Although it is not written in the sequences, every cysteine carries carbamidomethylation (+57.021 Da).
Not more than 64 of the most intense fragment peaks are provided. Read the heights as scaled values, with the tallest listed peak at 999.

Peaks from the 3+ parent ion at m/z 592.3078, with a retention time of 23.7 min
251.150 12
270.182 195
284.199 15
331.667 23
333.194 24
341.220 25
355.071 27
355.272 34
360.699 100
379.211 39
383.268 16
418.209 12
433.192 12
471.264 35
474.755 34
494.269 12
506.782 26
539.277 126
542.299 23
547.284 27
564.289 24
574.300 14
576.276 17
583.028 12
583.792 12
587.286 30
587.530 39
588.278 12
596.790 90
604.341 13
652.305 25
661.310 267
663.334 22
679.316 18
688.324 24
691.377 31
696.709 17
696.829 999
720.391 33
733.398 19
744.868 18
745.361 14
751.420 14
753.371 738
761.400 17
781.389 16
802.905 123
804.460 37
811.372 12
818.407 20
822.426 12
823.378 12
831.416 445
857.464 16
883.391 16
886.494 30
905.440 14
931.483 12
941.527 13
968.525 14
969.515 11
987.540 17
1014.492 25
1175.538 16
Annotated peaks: y3 (379.211), y5 (564.289), y6 (720.391), y6^2+ (360.699), y7^2+ (418.209), y8^2+ (474.755), y9^2+ (539.277), y10^2+ (596.790), y11^2+ (661.310), y12^2+ (696.829), y13^2+ (753.371), y14^2+ (802.905), y15^2+ (831.416), b3 (270.182), b4 (383.268), y8-17 (931.483), y10-17 (1175.538), y10-17^2+ (588.278), y11-18^2+ (652.305), a4 (355.272), internal VIA (284.199), internal GVIA (341.220)
Hits:
1. LGVIAEDELDRGQGFR: 99%
Mods: none | Formula: C76H123N23O26 | Monoisotopic mass: 1773.9010 Da | Share of listed intensity explained: 81% | Organism: Myxococcus xanthus | Measured neutral mass: 1773.902 Da | Order taken from the database: G12-Q13, G14-R16

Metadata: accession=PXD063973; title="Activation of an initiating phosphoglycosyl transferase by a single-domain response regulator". Sample: Myxococcus xanthus DK 1622. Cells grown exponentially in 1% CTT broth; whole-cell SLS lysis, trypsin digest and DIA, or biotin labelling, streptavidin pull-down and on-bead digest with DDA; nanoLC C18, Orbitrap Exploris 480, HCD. The sample: strain: DK1622 background; material: cells. Digestion enzyme: trypsin. Instrument = Orbitrap Exploris 480; fragmentation = HCD.